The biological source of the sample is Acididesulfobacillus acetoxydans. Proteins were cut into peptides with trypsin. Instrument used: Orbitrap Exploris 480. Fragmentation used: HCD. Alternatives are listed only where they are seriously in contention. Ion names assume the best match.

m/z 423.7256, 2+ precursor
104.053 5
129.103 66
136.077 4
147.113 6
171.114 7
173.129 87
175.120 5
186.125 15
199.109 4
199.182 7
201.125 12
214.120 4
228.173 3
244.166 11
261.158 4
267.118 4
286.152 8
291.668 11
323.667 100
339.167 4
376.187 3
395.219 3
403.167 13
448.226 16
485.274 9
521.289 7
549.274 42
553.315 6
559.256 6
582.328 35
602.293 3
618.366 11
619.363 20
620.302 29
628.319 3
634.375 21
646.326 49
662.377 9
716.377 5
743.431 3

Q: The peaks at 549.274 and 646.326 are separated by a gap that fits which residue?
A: A residue mass of 97.053, that of proline (P), matches the observed gap of 97.052.

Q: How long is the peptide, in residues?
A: Peptide length = 8 residues.

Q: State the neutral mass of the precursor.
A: 845.437 Da, obtained as 2 × (m/z − 1.00728).

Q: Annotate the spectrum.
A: imm(M) 104.053 | y(1)-H2O 129.103 | y(1) 147.113 | internal PT-CO 171.114 | a(2) 173.129 | internal PT 199.109 | b(2) 201.125 | y(2) 244.166 | y(6)-CH4SO^2 291.668 | y(6)^2 323.667 | internal PTGM[+15.9949] 403.167 | y(4) 448.226 | y(5)-CH4SO 485.274 | y(5) 549.274 | y(6)-CH4SO 582.328 | y(6)-H2O 628.319 | y(6) 646.326

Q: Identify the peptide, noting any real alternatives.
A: SIPTGM[+15.9949]PK
Estimated confidence: high, 99%
Could also be: none

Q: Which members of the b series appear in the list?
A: b2.

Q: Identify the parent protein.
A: CobQ/CobB/MinD/ParA nucleotide binding domain protein (DEACI_0223, A0A8S0X144), residues 70 to 77.

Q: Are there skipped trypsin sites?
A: Missed cleavages: none.

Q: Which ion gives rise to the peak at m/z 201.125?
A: Assignment for m/z 201.125: b(2), i.e. the first 2 residues (SI), charge 1+.